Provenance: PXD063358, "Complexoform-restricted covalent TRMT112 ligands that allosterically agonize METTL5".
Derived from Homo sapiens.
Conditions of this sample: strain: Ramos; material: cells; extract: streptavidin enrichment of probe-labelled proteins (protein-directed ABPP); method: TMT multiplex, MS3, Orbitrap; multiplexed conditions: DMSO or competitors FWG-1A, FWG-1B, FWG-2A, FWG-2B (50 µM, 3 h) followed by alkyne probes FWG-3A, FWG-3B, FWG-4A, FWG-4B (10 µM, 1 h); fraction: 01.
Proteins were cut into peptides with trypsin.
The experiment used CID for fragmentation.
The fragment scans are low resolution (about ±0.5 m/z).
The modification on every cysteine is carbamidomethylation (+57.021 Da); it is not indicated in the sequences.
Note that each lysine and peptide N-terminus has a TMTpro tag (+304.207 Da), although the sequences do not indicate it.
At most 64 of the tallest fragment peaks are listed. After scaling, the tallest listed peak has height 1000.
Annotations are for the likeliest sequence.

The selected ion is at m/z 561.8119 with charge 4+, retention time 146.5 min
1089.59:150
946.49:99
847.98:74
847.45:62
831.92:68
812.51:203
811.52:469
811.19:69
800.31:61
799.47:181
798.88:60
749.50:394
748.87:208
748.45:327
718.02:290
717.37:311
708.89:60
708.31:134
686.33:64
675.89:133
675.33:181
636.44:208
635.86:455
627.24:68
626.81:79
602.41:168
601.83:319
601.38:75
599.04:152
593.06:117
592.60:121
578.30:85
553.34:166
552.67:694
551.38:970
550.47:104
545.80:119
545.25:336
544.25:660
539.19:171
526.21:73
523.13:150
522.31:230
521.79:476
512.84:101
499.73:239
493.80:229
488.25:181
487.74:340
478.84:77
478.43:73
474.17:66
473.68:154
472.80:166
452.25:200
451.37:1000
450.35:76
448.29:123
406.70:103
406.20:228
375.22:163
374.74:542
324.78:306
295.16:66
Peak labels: y(1) +K 451.37 | y(4) +PSL 748.45 | y(4)^2 374.74 | y(5)^2 +M[+15.9949] 448.29 | y(6)^2 +F 521.79 | y(7)^2 +L 578.30 | y(8)^2 +D 635.86 | y(9)^2 +Y 717.37 | y(10)^2 +Y 798.88 | y(11)^2 +P 847.45 | b(2) +FV 551.38 | b(4) +PY 811.52 | b(6) +YD 1089.59 | b(7)^2 +L 601.83 | b(8)^2 +F 675.33 | b(9)^2 +M[+15.9949] 748.87 | y(6)-H2O^2 512.84 | y(8)-H2O^2 626.81 | b(7)-H2O^2 593.06 | b(11)-H2O^2 831.92 | b(4) 13C 812.51
Match: FVPYYDLFM[+15.9949]PSLK 0.85; FVPYYDIFM[+15.9949]PSLK 0.15
I/L variants: identical fragment masses.
Modifications: oxidation on M9 | Mass error: -0.6 ppm | Explained intensity: 45% | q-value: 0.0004 | Neutral mass: 2243.218 Da